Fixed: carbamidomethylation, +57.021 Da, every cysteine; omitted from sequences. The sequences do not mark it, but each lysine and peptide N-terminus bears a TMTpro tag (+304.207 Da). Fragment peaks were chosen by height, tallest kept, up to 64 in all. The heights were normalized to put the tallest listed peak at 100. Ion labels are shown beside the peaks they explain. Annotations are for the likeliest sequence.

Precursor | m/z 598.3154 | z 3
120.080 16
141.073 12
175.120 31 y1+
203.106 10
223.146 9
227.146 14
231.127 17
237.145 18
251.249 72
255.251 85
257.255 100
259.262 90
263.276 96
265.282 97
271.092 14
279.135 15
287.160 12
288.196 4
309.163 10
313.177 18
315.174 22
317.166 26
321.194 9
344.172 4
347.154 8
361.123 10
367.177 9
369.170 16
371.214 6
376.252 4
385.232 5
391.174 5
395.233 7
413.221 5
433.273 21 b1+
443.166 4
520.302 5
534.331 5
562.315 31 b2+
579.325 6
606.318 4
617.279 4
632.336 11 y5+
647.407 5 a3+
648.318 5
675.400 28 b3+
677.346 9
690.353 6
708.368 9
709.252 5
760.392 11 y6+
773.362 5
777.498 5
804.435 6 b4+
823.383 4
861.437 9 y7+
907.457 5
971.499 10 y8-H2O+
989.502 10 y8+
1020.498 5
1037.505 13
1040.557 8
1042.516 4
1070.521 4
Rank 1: QELEQTQNELTR
ID confidence: secure
Formula: C68[13C]7H126N20[15N]2O28; Theoretical neutral mass: 1791.9287 Da; Bonds covered: 8 of 11; Protein: Kinesin-like protein (Kif3b, G3HE94); Residues: 567-578; Order taken from the database: N8-T11

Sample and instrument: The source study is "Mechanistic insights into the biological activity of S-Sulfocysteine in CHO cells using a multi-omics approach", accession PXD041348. The sample comes from Cricetulus griseus. Experimental condition: run type: fraction series; strain: CHO-K1 GS; material: cells; extract: tryptic peptides, high pH reversed-phase fraction; fraction: fraction 1. The digest was prepared with trypsin. Measured on timsTOF Pro.